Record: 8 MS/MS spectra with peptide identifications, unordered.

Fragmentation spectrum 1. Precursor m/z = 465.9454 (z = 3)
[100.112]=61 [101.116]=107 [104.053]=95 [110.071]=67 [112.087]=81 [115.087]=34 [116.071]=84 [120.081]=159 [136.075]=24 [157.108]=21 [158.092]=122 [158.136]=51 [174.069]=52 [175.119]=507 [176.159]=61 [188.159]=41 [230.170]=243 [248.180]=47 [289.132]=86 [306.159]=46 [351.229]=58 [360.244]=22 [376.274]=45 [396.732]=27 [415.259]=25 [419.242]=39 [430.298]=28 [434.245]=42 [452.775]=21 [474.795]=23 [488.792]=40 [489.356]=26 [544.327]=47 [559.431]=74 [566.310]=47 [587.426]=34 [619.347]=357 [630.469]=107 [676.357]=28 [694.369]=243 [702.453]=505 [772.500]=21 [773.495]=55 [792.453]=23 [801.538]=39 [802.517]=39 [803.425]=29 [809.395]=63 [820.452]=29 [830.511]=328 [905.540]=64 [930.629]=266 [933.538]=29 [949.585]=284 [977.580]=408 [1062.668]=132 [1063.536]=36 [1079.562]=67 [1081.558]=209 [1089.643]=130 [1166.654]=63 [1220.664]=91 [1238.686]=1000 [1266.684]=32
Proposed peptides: {"(tmt)-K(tmt)DQFIMR": 0.99}
PTMs: a TMT 6/10/11-plex tag on the N-terminus and a TMT 6/10/11-plex tag on K1
Molecular formula: C57[13C]8H108N14[15N]2O15S
Theoretical neutral mass: 1394.8110 Da
Explained intensity: 47%
Backbone bonds with an ion: 6 of 6
Source protein: protein disulfide-isomerase (NEMVEDRAFT_v1g239368, A7RMG9)
Location: 340-346
Species: Nematostella vectensis
What each peak is: {"104.053": "immonium M", "112.087": "immonium R-NH3", "120.081": "immonium F", "157.108": "y1-H2O", "158.092": "y1-NH3", "175.119": "y1", "230.170": "cleaved tag", "289.132": "y2-NH3", "306.159": "y2", "419.242": "y3", "559.431": "a1", "566.310": "y4", "587.426": "b1", "694.369": "y5", "702.453": "b2", "802.517": "a3", "809.395": "y6", "830.511": "b3", "949.585": "a4", "977.580": "b4"}

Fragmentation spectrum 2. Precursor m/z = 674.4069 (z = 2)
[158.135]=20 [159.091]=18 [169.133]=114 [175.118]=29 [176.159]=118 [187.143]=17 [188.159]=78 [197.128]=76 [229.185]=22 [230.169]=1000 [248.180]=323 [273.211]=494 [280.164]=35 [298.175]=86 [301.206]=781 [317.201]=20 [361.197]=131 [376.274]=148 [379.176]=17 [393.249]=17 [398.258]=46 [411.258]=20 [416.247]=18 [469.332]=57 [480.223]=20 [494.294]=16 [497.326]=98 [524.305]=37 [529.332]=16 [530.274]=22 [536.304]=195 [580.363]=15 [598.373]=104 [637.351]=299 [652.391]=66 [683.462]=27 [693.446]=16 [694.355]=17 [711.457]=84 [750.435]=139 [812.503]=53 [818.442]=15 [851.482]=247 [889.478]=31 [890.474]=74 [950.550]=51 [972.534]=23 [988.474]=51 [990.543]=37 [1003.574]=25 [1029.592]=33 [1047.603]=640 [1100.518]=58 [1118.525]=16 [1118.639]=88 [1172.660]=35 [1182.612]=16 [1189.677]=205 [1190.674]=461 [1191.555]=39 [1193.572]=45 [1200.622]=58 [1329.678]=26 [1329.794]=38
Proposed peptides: {"(tmt)-APVTLTC(cam)K(tmt)": 0.99}
PTMs: a TMT 6/10/11-plex tag on the N-terminus, carbamidomethylation on C7 and a TMT 6/10/11-plex tag on K8
Molecular formula: C54[13C]8H108N12[15N]2O16S
Theoretical neutral mass: 1346.7998 Da
Explained intensity: 68%
Backbone bonds with an ion: 7 of 7
Source protein: Ig-like domain-containing protein (NEMVEDRAFT_v1g4493, A7TCD9)
Location: 104-111
Species: Nematostella vectensis
What each peak is: {"169.133": "int(PV-CO)", "197.128": "int(PV)", "230.169": "cleaved tag", "273.211": "a1", "280.164": "int(PVT-H2O)", "298.175": "int(PVT)", "301.206": "b1", "376.274": "y1", "398.258": "b2", "411.258": "int(PVTL)", "469.332": "a3", "497.326": "b3", "524.305": "y7++", "536.304": "y2", "580.363": "b4-H2O", "598.373": "b4", "637.351": "y3", "683.462": "a5", "693.446": "b5-H2O", "711.457": "b5", "750.435": "y4", "812.503": "b6", "851.482": "y5", "950.550": "y6", "972.534": "b7", "1029.592": "y7-H2O", "1047.603": "y7"}

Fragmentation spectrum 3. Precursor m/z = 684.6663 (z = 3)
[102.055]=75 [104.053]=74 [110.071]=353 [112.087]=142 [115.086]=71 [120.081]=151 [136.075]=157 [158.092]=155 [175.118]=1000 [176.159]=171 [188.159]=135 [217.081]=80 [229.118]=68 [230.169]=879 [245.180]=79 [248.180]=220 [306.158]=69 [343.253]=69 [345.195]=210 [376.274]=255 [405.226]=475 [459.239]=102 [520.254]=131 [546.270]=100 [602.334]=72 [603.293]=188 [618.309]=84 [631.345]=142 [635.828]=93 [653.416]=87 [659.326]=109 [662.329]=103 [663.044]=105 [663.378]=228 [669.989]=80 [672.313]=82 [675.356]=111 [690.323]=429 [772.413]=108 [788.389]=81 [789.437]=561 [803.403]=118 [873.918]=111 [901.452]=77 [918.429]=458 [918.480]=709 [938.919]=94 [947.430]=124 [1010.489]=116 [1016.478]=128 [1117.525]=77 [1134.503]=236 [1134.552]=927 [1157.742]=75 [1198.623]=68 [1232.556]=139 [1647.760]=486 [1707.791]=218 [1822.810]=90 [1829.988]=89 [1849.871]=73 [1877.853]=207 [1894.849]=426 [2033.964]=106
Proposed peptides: {"(tmt)-DNSGSIDTDELRDVMR": 0.99}
PTMs: a TMT 6/10/11-plex tag on the N-terminus
Molecular formula: C79[13C]4H139N24[15N]O33S
Theoretical neutral mass: 2050.9792 Da
Explained intensity: 70%
Backbone bonds with an ion: 13 of 15
Source protein: EF-hand domain-containing protein (NEMVEDRAFT_v1g247005, A7SRU9)
Location: 19-34
Species: Nematostella vectensis
What each peak is: {"102.055": "immonium E", "104.053": "immonium M", "112.087": "immonium R-NH3", "158.092": "y1-NH3", "175.118": "y1", "217.081": "int(DT)", "229.118": "int(ID)", "230.169": "cleaved tag", "306.158": "y2", "345.195": "b1", "405.226": "y3", "459.239": "b2", "520.254": "y4", "546.270": "b3", "603.293": "b4", "659.326": "y5-NH3", "662.329": "a5", "672.313": "b5-H2O", "690.323": "b5", "772.413": "y6-NH3", "789.437": "y6", "803.403": "b6", "873.918": "b14++", "901.452": "y7-NH3", "918.429": "b7", "918.480": "y7", "1016.478": "y8-NH3", "1117.525": "y9-NH3", "1134.503": "b9", "1134.552": "y9", "1232.556": "y10-NH3", "1647.760": "b13", "1707.791": "y15", "1849.871": "a15", "1877.853": "b15"}

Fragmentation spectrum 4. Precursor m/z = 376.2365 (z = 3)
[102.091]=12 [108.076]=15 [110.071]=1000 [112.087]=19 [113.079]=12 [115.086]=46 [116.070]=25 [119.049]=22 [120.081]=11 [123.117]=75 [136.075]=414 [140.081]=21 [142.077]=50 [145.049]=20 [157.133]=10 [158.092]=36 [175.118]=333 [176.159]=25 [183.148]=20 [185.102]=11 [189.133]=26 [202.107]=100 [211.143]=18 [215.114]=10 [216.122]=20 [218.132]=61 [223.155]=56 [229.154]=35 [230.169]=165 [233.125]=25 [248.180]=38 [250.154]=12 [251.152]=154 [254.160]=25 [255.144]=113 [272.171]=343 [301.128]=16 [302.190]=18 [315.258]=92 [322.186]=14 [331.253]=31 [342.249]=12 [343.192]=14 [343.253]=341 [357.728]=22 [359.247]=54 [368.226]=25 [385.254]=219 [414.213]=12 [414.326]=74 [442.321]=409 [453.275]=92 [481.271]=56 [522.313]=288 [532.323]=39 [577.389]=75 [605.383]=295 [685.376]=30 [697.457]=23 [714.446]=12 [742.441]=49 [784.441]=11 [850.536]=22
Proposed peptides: {"(tmt)-LVYHLPR": 0.99}
PTMs: a TMT 6/10/11-plex tag on the N-terminus
Molecular formula: C51[13C]4H88N13[15N]O11
Theoretical neutral mass: 1125.6862 Da
Explained intensity: 78%
Backbone bonds with an ion: 6 of 6
Source protein: Flavin-containing monooxygenase (NEMVEDRAFT_v1g185021, A7S2Z9)
Location: 236-242
Species: Nematostella vectensis
What each peak is: {"110.071": "immonium H", "112.087": "immonium R-NH3", "136.075": "immonium Y", "158.092": "y1-NH3", "175.118": "y1", "183.148": "int(LP-CO)", "211.143": "int(LP)", "230.169": "cleaved tag", "254.160": "y2-H2O", "255.144": "y2-NH3", "272.171": "y2", "301.128": "int(YH)", "315.258": "a1", "343.192": "y5++", "343.253": "b1", "368.226": "y3-NH3", "385.254": "y3", "414.213": "int(YHL)", "414.326": "a2", "442.321": "b2", "522.313": "y4", "577.389": "a3", "605.383": "b3", "685.376": "y5", "714.446": "a4", "742.441": "b4", "784.441": "y6"}

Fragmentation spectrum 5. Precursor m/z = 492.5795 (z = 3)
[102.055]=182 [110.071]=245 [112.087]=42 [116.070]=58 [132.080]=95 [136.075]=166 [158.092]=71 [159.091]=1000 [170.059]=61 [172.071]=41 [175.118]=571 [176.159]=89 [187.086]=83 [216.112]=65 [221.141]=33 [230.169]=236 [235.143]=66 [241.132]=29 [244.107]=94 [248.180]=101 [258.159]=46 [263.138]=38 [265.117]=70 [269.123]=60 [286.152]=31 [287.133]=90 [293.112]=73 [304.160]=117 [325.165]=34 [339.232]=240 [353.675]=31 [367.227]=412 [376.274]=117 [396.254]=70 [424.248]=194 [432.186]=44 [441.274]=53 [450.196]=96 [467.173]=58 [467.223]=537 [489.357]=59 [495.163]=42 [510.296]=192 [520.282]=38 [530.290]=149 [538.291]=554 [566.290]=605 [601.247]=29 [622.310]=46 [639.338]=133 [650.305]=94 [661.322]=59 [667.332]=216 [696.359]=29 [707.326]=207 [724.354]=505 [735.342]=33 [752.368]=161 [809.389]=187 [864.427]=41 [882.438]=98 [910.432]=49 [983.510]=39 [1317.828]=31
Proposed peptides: {"(tmt)-HGNEGWVYER": 0.99}
PTMs: a TMT 6/10/11-plex tag on the N-terminus
Molecular formula: C63[13C]4H95N18[15N]O19
Theoretical neutral mass: 1474.7156 Da
Explained intensity: 85%
Backbone bonds with an ion: 9 of 9
Source protein: pyridoxal 5'-phosphate synthase (NEMVEDRAFT_v1g80869, A7RG83)
Location: 212-221
Species: Nematostella vectensis
What each peak is: {"102.055": "immonium E", "110.071": "immonium H", "112.087": "immonium R-NH3", "136.075": "immonium Y", "158.092": "y1-NH3", "159.091": "immonium W", "172.071": "int(GN)", "175.118": "y1", "216.112": "int(GW-CO)", "230.169": "cleaved tag", "235.143": "int(VY-CO)", "244.107": "int(GW)", "263.138": "int(VY)", "265.117": "int(YE-CO)", "286.152": "y2-H2O", "287.133": "y2-NH3", "293.112": "int(YE)", "304.160": "y2", "325.165": "b4-H2O++", "339.232": "a1", "353.675": "b5-H2O++", "367.227": "b1", "396.254": "a2", "424.248": "b2", "450.196": "y3-NH3", "467.223": "y3", "510.296": "a3", "520.282": "b3-H2O", "538.291": "b3", "566.290": "y4", "639.338": "a4", "650.305": "b4-NH3", "667.332": "b4", "696.359": "a5", "707.326": "b5-NH3", "724.354": "b5", "735.342": "y5-NH3", "752.368": "y5", "809.389": "y6", "882.438": "a6", "910.432": "b6"}

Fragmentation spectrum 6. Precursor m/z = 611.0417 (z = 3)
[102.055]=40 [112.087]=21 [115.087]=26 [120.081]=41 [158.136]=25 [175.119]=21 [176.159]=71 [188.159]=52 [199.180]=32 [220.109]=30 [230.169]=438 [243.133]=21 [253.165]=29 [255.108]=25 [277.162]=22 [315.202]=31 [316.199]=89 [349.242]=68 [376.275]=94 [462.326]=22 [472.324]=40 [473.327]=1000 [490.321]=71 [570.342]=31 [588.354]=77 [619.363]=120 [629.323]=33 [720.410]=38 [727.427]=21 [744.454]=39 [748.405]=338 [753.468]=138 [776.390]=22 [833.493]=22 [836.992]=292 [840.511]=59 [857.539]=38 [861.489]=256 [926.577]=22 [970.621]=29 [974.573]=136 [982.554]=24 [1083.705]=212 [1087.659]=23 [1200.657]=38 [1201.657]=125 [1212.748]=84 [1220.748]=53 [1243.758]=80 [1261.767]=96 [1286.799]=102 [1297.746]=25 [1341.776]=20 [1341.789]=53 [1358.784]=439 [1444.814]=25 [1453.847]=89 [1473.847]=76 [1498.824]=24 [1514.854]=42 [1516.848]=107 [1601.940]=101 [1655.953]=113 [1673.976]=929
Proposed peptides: {"(tmt)-FIEELLIRDPK(tmt)": 0.99}
PTMs: a TMT 6/10/11-plex tag on the N-terminus and a TMT 6/10/11-plex tag on K11
Molecular formula: C80[13C]8H145N17[15N]2O22
Theoretical neutral mass: 1830.1021 Da
Explained intensity: 57%
Backbone bonds with an ion: 9 of 10
Source protein: Obscurin (obscurin, I2G9D9)
Location: 42-52
Species: Nematostella vectensis
What each peak is: {"102.055": "immonium E", "112.087": "immonium R-NH3", "120.081": "immonium F", "230.169": "cleaved tag", "243.133": "int(IE)", "349.242": "a1", "376.275": "y1", "462.326": "a2", "473.327": "y2", "490.321": "b2", "570.342": "y3-H2O", "588.354": "y3", "619.363": "b3", "720.410": "a4", "727.427": "y4-NH3", "744.454": "y4", "748.405": "b4", "833.493": "a5", "840.511": "y5-NH3", "857.539": "y5", "861.489": "b5", "970.621": "y6", "974.573": "b6", "1083.705": "y7", "1087.659": "b7", "1212.748": "y8", "1243.758": "b8", "1341.789": "y9", "1358.784": "b9"}

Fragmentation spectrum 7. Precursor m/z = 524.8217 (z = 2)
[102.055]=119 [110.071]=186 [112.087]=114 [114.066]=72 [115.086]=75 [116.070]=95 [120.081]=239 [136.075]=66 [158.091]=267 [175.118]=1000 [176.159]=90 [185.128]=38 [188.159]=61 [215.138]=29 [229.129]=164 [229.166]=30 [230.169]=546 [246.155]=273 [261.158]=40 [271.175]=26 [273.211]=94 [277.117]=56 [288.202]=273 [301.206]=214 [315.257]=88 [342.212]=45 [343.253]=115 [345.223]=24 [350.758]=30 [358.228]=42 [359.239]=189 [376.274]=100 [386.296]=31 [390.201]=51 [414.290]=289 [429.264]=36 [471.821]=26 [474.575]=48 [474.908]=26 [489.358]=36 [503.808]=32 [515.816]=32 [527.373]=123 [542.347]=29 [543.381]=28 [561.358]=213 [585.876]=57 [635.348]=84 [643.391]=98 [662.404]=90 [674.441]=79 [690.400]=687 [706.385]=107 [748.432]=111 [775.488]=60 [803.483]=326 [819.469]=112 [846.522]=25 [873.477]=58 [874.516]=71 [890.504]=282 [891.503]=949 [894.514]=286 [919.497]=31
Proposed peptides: {"(tmt)-ALFELAR": 0.95}
PTMs: a TMT 6/10/11-plex tag on the N-terminus
Molecular formula: C46[13C]4H82N11[15N]O12
Theoretical neutral mass: 1047.6280 Da
Explained intensity: 59%
Backbone bonds with an ion: 6 of 6
Source protein: Nuclear autoantigenic sperm protein (NEMVEDRAFT_v1g245662, A7SJG6)
Location: 78-84
Species: Nematostella vectensis
What each peak is: {"102.055": "immonium E", "112.087": "immonium R-NH3", "120.081": "immonium F", "158.091": "y1-NH3", "175.118": "y1", "185.128": "int(LA)", "229.129": "y2-NH3", "230.169": "cleaved tag", "246.155": "y2", "261.158": "int(LF)", "273.211": "a1", "277.117": "int(FE)", "301.206": "b1", "342.212": "y3-NH3", "359.239": "y3", "386.296": "a2", "390.201": "int(LFE)", "414.290": "b2", "515.816": "p-H2O++", "561.358": "b3", "635.348": "y5", "662.404": "a4", "690.400": "b4", "748.432": "y6", "775.488": "a5", "803.483": "b5", "846.522": "a6", "874.516": "b6"}

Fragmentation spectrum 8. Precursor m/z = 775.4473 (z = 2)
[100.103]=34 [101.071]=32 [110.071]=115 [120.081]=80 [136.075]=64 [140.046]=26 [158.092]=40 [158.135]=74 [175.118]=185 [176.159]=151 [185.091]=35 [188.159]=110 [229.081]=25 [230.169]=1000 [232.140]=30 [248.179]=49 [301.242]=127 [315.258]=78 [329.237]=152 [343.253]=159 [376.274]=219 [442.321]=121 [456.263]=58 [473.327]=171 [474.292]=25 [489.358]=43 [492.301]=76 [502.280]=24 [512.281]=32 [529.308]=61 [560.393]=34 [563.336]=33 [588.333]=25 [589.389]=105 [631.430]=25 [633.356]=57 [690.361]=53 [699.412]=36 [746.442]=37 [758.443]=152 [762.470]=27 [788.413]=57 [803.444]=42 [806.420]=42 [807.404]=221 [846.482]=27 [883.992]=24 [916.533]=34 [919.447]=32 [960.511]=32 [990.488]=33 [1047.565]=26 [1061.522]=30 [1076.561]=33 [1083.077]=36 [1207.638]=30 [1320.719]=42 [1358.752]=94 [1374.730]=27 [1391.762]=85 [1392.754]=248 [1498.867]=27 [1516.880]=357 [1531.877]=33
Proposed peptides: {"(tmt)-LMNAEMAALK(tmt)": 0.90}
PTMs: a TMT 6/10/11-plex tag on the N-terminus and a TMT 6/10/11-plex tag on K10
Molecular formula: C62[13C]8H122N14[15N]2O18S2
Theoretical neutral mass: 1548.8774 Da
Explained intensity: 32%
Backbone bonds with an ion: 8 of 9
Source protein: Tyr recombinase domain-containing protein (NEMVEDRAFT_v1g222621, A7T5I6)
Location: 13-22
Species: Nematostella vectensis
What each peak is: {"230.169": "cleaved tag", "315.258": "a1", "343.253": "b1", "376.274": "y1", "474.292": "b2", "489.358": "y2", "560.393": "y3", "588.333": "b3", "631.430": "y4", "762.470": "y5", "788.413": "b5", "919.447": "b6", "990.488": "b7", "1061.522": "b8", "1207.638": "y9"}

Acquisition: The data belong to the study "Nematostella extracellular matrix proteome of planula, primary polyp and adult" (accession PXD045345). Origin (species): Nematostella vectensis. Protease used: trypsin. Mass spectrometer used: Q Exactive.